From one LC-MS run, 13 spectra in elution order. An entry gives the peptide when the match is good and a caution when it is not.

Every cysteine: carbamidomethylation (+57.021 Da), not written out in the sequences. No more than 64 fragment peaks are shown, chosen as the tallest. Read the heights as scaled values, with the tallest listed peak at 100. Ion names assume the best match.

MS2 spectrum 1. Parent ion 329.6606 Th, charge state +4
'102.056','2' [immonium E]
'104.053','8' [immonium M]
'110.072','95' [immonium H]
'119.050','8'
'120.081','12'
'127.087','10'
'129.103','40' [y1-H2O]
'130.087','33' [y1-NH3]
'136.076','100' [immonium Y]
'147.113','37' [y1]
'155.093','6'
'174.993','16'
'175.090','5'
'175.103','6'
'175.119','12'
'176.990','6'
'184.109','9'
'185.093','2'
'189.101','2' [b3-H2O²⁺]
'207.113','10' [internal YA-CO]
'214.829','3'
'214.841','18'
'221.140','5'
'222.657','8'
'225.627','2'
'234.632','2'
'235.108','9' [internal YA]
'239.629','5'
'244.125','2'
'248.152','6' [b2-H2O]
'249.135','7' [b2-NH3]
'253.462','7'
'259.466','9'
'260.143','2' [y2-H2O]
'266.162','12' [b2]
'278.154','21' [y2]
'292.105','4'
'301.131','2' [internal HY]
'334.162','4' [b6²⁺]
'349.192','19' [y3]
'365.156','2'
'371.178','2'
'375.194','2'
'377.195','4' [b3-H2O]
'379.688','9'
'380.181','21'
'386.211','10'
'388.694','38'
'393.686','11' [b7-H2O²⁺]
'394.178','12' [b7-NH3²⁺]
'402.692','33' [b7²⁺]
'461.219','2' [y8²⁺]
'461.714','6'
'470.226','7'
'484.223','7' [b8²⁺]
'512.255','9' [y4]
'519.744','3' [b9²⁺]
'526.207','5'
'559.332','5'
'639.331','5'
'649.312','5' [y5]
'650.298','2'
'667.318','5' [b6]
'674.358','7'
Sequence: HKETGNHYAMK
Confidence: 0.99
Share of listed intensity explained: 64%; Neutral mass: 1314.613 Da

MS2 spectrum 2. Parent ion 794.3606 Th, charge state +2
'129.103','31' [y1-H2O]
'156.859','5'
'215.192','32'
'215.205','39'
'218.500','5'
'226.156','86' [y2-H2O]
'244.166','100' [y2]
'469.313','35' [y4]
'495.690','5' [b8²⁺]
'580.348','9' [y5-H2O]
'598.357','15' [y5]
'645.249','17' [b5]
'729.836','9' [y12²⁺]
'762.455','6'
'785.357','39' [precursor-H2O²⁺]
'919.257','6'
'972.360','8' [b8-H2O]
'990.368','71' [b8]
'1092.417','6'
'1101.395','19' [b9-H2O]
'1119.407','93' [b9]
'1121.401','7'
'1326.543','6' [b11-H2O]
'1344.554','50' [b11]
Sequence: EERDDETDEPKPK
Confidence: 0.90
Share of listed intensity explained: 85%; Neutral mass: 1586.707 Da

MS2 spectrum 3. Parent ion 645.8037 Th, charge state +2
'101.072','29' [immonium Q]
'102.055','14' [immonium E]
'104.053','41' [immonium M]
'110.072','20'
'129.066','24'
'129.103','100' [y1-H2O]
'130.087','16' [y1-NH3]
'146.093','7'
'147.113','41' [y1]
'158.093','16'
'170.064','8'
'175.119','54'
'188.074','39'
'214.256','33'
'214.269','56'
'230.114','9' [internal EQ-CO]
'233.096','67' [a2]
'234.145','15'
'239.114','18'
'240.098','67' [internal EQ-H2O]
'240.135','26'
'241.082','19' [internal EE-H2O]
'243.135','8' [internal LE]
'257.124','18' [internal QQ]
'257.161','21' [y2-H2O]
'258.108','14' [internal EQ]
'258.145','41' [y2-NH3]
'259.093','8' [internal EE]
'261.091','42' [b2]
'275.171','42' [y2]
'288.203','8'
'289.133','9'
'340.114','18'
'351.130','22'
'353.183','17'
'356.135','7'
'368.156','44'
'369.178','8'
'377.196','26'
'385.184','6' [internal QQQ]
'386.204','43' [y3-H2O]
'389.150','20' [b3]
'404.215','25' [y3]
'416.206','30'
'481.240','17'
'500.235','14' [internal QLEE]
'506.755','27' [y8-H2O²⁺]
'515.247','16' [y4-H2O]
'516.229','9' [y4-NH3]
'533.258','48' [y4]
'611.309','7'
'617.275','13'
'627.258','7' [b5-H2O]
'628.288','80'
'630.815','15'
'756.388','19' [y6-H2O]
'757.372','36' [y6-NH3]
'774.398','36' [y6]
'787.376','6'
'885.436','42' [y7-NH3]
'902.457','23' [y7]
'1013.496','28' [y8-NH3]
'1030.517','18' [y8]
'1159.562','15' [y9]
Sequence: MEQQQLEEQK
Confidence: 0.99
Share of listed intensity explained: 61%; Neutral mass: 1289.593 Da

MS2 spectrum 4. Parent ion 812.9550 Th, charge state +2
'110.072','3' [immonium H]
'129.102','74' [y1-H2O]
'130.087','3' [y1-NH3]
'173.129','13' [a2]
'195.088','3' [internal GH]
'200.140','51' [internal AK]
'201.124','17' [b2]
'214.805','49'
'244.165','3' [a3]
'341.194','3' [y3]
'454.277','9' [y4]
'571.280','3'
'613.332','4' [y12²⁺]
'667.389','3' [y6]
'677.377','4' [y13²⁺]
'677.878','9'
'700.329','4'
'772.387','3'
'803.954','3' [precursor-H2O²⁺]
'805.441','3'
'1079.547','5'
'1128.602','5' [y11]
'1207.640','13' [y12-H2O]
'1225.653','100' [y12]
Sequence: SLAKPSTSSVNVLGHK
Confidence: 0.90
Share of listed intensity explained: 80%; Neutral mass: 1623.895 Da

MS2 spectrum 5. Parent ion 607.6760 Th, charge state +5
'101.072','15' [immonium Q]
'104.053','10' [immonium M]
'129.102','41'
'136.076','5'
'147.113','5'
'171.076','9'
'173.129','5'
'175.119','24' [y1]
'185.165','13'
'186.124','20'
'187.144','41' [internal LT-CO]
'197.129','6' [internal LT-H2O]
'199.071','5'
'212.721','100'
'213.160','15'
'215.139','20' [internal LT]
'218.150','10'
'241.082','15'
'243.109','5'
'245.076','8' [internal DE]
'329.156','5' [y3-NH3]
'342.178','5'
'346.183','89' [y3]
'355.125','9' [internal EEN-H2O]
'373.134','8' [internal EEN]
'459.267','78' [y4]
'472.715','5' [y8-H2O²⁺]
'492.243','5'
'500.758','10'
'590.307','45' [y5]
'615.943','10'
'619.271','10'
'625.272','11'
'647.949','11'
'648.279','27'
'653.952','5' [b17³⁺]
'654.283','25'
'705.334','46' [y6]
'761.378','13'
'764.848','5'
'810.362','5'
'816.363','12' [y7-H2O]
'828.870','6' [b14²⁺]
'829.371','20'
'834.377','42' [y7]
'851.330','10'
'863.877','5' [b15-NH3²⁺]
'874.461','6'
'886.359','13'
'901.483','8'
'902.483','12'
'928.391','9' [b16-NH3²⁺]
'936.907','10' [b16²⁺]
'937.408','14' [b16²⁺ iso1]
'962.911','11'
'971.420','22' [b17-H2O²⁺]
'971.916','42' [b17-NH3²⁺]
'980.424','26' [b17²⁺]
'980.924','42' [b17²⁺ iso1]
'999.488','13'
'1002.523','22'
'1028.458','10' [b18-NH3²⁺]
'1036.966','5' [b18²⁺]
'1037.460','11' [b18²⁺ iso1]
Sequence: KLTDTSKDEENHEESESLQEDMLGNR
Confidence: 0.90
Share of listed intensity explained: 57%; Neutral mass: 3033.344 Da

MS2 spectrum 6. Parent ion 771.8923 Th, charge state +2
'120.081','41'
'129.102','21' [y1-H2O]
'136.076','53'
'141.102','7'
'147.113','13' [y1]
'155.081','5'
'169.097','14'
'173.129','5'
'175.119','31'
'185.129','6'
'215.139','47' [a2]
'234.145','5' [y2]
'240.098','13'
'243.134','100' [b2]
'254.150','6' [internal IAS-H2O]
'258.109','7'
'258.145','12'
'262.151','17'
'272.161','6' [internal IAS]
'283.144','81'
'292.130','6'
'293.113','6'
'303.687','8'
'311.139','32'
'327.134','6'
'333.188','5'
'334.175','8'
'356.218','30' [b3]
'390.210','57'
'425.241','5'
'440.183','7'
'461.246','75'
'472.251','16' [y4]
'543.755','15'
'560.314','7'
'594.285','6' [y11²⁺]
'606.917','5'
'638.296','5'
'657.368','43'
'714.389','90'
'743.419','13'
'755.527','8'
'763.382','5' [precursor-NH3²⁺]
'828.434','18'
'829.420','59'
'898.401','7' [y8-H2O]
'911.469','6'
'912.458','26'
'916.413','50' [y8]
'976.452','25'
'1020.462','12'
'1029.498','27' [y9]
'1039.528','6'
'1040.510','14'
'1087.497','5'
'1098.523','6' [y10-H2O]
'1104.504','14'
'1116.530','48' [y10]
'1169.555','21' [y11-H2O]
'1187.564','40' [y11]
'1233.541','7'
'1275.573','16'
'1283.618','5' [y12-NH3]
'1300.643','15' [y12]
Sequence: LEIASLSNQDHTSK
Confidence: 0.99
Share of listed intensity explained: 34%; Neutral mass: 1541.770 Da
Probable second peptide in the scan: FYEQM[Oxidation]NGPVAGASR (2+, m/z 771.85): 175.119 y1; 262.151 y2; 311.139 b2; 333.188 y3; 390.210 y4; 440.183 b3; 461.246 y5; 560.314 y6; 657.368 y7; 714.389 y8; 828.434 y9

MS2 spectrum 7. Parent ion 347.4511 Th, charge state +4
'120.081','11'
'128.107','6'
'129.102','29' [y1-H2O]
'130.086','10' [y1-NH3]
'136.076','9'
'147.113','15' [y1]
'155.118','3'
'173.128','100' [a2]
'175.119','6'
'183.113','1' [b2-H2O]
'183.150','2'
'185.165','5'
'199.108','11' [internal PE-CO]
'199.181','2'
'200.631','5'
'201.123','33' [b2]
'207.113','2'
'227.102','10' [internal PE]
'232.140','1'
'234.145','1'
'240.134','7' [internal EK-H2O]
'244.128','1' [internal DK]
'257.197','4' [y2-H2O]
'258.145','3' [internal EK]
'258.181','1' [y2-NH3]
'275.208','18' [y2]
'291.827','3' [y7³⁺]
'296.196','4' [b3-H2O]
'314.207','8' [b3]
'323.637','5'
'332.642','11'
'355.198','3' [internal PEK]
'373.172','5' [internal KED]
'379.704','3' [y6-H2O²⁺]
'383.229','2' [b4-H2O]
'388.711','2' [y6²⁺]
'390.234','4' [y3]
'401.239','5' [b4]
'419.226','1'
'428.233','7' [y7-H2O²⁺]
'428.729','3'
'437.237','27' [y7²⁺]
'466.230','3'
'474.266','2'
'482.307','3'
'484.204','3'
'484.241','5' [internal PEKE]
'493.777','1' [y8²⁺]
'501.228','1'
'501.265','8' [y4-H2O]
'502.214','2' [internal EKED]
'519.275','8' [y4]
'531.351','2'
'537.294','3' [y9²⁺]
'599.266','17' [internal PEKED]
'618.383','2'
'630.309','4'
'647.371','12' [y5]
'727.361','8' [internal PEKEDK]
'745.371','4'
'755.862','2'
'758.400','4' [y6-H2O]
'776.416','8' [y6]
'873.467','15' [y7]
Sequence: SLLSLPEKEDKK
Confidence: 0.99
Share of listed intensity explained: 81%; Neutral mass: 1385.775 Da

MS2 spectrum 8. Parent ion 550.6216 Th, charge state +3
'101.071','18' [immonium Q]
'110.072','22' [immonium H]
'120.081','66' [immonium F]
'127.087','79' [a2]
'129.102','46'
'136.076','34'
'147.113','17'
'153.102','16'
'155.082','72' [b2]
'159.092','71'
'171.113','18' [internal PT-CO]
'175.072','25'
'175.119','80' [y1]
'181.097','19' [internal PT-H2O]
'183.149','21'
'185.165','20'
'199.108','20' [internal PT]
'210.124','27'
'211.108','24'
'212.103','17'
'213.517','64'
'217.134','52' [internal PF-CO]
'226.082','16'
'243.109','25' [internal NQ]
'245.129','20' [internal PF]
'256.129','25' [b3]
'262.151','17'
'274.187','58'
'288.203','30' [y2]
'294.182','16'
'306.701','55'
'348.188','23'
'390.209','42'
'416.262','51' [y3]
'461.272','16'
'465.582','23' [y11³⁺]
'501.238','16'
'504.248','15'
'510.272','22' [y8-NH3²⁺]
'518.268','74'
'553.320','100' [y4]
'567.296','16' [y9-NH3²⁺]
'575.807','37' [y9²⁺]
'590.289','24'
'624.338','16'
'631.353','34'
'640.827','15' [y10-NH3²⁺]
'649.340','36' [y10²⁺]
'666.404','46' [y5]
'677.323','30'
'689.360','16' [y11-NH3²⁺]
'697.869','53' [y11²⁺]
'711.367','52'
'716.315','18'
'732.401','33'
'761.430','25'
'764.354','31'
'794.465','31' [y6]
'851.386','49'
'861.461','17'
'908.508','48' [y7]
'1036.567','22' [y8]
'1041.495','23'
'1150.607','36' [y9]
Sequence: GPTPFNQNQLHQLR
Confidence: 0.99
Share of listed intensity explained: 50%; Neutral mass: 1648.843 Da
Probable second peptide in the scan: KYEM[Oxidation]FAQTLQQSR (3+, m/z 549.27): 262.151 y2; 390.209 y3; 518.268 y4; 631.353 y5; 732.401 y6

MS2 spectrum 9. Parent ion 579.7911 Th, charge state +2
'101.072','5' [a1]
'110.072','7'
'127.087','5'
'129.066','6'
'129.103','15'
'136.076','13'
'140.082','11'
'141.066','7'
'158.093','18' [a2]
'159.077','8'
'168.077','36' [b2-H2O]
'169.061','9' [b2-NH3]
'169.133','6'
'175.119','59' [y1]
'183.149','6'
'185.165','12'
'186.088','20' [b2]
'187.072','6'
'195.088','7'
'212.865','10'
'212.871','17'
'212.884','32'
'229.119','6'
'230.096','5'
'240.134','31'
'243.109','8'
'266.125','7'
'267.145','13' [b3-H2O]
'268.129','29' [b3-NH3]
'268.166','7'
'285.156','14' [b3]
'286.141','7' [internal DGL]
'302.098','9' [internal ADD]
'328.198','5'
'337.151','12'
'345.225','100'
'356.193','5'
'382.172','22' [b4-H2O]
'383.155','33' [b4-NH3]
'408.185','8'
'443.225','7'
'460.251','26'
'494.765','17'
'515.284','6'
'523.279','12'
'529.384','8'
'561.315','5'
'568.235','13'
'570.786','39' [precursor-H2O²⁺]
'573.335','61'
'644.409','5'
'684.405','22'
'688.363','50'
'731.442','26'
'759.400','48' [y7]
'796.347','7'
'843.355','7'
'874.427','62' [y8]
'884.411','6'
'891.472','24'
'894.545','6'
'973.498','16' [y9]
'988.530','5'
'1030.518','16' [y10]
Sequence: QGVDGLADDIR
Confidence: 0.50
Close rivals: GQVDGLADDIR - 0.20
The peaks leave doubt about the order of one residue pair.
Neutral mass: 1157.568 Da

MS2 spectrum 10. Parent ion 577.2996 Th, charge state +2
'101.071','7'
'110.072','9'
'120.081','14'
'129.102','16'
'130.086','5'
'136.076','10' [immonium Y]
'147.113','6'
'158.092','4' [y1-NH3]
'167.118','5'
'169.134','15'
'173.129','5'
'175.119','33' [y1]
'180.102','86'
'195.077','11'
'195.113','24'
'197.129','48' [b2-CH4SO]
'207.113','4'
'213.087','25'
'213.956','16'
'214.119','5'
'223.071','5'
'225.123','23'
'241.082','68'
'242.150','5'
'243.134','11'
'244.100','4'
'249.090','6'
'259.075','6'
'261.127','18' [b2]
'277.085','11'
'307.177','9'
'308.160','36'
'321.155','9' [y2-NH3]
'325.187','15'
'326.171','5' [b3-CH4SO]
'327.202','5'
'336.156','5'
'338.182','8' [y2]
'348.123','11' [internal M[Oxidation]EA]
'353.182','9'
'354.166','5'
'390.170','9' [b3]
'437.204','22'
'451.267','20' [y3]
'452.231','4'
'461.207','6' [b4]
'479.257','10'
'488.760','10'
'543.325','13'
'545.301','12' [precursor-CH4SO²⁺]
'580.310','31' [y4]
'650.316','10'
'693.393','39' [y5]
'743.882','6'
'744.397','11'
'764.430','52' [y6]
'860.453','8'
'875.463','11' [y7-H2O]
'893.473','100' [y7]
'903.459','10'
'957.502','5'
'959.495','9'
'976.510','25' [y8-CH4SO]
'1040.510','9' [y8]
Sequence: IM[Oxidation]EAIELYR
Confidence: 0.99
Share of listed intensity explained: 44%; Neutral mass: 1152.585 Da

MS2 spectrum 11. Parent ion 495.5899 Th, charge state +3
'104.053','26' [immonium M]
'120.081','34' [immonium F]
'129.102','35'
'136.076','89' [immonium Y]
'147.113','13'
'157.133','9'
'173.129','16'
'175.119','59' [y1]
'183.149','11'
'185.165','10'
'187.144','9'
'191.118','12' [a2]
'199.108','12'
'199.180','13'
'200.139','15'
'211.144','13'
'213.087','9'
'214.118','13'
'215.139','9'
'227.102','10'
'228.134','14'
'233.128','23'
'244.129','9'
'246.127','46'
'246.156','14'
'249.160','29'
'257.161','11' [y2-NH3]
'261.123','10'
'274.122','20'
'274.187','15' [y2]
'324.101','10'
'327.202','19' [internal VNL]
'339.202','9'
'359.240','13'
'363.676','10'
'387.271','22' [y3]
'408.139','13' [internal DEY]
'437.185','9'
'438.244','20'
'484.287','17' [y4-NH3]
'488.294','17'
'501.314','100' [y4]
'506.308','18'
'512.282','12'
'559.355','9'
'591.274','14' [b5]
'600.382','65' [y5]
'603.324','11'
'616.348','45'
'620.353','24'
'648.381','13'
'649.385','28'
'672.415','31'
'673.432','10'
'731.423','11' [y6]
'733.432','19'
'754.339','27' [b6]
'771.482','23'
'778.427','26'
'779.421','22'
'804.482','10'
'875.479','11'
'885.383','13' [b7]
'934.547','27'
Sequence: AFKDEYMVNLVR
Confidence: 0.99
Share of listed intensity explained: 41%; Neutral mass: 1483.748 Da
Probable second peptide in the scan: LYCIYVAIGQKR (3+, m/z 495.27): 437.185 b3; 488.294 y4; 672.415 y6; 771.482 y7; 934.547 y8

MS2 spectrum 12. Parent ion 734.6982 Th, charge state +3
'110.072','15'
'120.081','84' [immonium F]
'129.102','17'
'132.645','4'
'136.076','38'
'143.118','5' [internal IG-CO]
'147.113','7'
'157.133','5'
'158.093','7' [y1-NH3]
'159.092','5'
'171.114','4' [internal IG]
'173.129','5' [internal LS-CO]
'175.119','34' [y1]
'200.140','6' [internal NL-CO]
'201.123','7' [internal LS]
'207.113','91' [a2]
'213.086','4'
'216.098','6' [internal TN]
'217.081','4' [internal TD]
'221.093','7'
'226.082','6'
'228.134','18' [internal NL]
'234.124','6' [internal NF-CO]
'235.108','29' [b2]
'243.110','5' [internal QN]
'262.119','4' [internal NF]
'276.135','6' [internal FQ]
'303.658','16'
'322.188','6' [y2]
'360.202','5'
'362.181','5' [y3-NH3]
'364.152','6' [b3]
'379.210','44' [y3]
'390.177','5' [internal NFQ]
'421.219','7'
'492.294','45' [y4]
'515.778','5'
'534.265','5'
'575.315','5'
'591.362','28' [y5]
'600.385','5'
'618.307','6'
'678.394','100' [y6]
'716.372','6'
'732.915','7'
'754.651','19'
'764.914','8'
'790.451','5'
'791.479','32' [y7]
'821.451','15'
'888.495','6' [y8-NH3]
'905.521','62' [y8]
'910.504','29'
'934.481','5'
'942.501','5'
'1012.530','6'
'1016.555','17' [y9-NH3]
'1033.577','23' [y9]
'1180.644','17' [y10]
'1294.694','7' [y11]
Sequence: SFETDTNLNFQNLSVIGFR
Confidence: 0.99
Share of listed intensity explained: 73%; Neutral mass: 2201.073 Da

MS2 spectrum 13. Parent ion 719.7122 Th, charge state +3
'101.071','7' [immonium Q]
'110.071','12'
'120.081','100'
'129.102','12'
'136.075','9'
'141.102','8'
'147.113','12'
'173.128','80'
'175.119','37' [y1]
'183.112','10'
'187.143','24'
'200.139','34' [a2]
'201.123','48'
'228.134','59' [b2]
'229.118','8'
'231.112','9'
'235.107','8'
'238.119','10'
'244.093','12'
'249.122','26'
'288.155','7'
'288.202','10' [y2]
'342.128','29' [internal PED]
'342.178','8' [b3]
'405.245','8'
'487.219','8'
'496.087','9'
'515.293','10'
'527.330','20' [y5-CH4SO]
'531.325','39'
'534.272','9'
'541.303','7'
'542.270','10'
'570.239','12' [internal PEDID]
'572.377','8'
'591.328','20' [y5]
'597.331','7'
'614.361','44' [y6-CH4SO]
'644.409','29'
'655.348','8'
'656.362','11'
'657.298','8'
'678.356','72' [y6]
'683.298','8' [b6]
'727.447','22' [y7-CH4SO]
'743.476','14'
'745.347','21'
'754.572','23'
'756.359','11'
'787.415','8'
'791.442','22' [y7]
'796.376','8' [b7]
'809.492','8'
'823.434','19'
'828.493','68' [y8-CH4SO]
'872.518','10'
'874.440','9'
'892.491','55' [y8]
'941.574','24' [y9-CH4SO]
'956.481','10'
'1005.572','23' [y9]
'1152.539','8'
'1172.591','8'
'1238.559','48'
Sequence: NLNPEDIDQLITISGM[Oxidation]VIR
Confidence: 0.99
Share of listed intensity explained: 43%; Neutral mass: 2156.115 Da

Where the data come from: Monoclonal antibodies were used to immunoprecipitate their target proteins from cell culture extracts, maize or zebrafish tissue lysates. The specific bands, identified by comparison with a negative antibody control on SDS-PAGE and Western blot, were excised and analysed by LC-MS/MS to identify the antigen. Conditions of this sample: material: SDS-PAGE gel band of immunoprecipitate; treatment: immunoprecipitation with monoclonal antibody; extract: antibody pull-down, in-gel digest. Digestion: trypsin. The fragments were produced by HCD.